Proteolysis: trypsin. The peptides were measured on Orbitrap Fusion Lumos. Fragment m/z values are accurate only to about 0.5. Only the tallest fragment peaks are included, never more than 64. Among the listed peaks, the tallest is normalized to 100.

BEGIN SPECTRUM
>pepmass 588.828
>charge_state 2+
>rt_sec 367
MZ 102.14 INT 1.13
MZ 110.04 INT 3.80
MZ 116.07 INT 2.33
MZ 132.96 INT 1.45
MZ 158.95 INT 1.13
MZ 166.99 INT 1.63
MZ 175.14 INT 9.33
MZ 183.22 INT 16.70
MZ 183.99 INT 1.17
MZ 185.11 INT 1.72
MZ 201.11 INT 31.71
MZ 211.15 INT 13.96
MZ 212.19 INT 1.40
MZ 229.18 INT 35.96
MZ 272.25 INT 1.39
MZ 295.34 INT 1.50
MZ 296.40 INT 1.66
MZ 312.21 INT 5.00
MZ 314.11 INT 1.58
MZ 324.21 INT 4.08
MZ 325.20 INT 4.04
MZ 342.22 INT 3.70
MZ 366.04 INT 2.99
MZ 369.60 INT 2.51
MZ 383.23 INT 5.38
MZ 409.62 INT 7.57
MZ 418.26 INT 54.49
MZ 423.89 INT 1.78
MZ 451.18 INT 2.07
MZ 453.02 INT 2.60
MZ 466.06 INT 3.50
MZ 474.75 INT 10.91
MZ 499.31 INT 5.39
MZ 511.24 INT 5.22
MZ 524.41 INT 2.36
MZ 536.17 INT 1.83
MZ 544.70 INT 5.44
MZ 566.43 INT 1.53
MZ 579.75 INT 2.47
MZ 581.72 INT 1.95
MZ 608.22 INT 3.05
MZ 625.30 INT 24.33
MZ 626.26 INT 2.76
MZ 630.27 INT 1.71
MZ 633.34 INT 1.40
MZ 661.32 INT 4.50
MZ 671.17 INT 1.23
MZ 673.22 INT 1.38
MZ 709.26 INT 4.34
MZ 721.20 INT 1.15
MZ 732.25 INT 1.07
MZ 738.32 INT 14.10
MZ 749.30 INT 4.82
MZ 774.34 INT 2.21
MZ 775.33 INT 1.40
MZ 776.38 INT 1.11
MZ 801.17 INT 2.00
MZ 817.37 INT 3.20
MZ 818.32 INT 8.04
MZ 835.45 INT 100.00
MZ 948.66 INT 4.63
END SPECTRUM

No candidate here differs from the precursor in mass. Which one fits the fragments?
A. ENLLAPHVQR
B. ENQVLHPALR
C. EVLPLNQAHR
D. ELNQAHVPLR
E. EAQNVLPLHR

Option C. Series b and y, matched ions: 3 for A, 5 for B, 14 for C, 2 for D and 4 for E.

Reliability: 99%
Ions assigned:
immonium H: 110.04
y1: 175.14
a2: 201.11
b2-H2O: 211.15
b2: 229.18
y2: 312.21
b3-H2O: 324.21
b3: 342.22
y3: 383.23
y7++: 418.26
y8++: 474.75
y4: 511.24
prec-H2O++: 579.75
y5-NH3: 608.22
y5: 625.30
y5 isotope: 626.26
y6: 738.32
y7: 835.45
y8: 948.66